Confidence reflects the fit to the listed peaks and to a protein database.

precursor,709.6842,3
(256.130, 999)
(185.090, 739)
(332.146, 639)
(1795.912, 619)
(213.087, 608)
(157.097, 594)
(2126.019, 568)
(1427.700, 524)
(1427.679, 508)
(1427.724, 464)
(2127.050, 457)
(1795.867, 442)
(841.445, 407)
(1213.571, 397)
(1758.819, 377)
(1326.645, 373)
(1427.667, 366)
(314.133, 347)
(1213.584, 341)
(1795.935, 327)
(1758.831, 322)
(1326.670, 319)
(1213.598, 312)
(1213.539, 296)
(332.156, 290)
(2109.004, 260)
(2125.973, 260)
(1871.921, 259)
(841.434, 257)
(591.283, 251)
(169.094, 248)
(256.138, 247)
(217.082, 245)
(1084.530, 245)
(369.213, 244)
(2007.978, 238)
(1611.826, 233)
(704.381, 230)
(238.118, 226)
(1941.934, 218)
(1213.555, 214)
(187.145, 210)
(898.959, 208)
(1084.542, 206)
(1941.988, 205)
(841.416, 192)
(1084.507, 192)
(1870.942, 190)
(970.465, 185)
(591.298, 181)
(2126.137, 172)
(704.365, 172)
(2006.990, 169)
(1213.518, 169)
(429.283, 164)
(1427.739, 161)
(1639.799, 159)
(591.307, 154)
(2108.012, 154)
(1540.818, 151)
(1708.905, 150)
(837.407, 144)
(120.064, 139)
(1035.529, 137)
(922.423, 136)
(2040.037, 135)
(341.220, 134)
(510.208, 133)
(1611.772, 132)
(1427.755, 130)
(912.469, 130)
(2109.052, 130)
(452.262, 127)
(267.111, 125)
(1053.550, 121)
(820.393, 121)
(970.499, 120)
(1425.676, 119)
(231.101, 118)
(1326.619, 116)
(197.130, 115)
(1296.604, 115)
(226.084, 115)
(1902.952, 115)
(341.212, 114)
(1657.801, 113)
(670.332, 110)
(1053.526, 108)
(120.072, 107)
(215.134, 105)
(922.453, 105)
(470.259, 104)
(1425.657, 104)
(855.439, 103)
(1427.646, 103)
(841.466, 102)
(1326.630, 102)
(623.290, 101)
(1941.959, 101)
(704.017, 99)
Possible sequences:
- SPALTIENEHIRATFDPDT, probability 0.99
Chemical formula: C92H143N25O33
Theoretical neutral mass: 2126.0280 Da
Precursor mass error: +1.3 ppm
Matched intensity: 31%
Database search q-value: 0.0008
Source protein: Lysosomal alpha-mannosidase (MAN2B1, O00754)
Residues: 602-620
Species: Homo sapiens
Precursor neutral mass: 2126.031 Da
Residues the ladder does not order: I6-H10, R12-D16, P17-D18
Assigned peaks:
y1 120.064
y3 332.146
y8 922.423
y9 1035.529
y14 1657.801
y15 1758.831
y16 1871.921
y18 2040.037
b2 185.090
b3 256.130
b4 369.213
b5 470.259
b16 1795.912
b18 2007.978
y2-H2O 217.082
y3-H2O 314.133
y14-H2O 1639.799
y14-H2O^2 820.393
b3-H2O 238.118
b5-H2O 452.262
a2 157.097
a4 341.220
prec-NH3^3 704.017
prec 2127.050

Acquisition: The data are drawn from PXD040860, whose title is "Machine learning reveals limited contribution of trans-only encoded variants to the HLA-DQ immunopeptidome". The material is from Homo sapiens. Conditions of this sample: run type: fraction series; strain: IHW09100; material: HLA-homozygous B lymphoblastoid cells; medium: RPMI with 15% fetal bovine serum and sodium pyruvate; extract: HLA-DQ-bound peptides (SPVL3 antibody affinity eluate); fraction: RP-HPLC fraction 21. Take into account that no protease digestion was applied to these peptides. Data acquired on TripleTOF 5600.